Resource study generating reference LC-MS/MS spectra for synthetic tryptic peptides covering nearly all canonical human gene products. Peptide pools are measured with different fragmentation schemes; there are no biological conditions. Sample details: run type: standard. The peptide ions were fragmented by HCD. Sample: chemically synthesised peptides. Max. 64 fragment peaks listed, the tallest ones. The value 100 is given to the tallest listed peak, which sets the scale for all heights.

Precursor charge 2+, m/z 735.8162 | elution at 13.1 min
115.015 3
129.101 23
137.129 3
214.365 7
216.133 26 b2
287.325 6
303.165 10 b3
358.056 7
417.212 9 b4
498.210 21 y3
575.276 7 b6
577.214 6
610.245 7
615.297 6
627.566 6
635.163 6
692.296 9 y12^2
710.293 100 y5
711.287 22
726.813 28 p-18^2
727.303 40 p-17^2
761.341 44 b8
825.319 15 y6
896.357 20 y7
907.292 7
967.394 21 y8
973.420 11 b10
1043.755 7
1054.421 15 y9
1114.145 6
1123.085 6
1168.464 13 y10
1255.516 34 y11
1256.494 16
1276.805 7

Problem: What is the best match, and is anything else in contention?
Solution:
1. SKSNSAADPDYC(+57.02)R, confident, 99%

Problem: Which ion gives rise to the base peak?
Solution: mz=710.293; ion=y5; description=the last 5 residues (PDYCR), charge 1+